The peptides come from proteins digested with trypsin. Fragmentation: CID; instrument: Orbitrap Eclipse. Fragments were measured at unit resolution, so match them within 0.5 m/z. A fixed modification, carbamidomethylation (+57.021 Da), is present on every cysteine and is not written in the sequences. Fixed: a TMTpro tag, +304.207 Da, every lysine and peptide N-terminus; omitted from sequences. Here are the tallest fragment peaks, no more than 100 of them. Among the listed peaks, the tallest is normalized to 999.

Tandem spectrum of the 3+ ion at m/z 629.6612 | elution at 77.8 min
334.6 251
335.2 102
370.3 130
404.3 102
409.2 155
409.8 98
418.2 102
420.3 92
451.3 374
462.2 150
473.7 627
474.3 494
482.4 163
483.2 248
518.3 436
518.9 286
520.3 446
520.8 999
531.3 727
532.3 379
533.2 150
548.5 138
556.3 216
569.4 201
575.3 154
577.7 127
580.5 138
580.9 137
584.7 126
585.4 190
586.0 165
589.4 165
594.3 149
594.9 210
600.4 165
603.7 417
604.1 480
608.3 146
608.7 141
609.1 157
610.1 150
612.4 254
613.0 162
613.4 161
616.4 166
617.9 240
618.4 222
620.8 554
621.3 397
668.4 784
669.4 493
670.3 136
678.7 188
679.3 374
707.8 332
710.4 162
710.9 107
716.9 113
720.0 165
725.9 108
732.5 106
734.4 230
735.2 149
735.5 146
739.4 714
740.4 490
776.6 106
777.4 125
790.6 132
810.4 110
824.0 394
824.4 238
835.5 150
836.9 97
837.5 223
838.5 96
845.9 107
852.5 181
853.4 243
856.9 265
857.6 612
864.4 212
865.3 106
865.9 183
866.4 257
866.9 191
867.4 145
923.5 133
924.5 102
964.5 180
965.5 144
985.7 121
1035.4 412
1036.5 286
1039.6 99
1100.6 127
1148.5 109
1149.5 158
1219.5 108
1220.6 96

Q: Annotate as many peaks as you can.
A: 474.3 is y4, 531.3 is y5, 668.4 is y6, 739.4 is y7, 370.3 is y7++, 852.5 is y8, 923.5 is y9, 462.2 is y9++, 420.3 is b1, 835.5 is b4, 964.5 is b5, 1035.4 is b6, 679.3 is b9++, 707.8 is b10++, 856.9 is b13++, 520.3 is a2, 734.4 is b3 or y13++, 1036.5 is b6 isotope

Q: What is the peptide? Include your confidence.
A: DQWTEAIAHGLADR (secure, 99%)

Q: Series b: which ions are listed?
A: b1, b4, b5, b6, b9, b10 and b13.

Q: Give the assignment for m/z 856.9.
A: mz=856.9; ion=b13++; description=the first 13 residues (DQWTEAIAHGLAD), charge 2+

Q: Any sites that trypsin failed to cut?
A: No site was missed.

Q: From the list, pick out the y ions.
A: y4, y5, y6, y7, y8 and y9.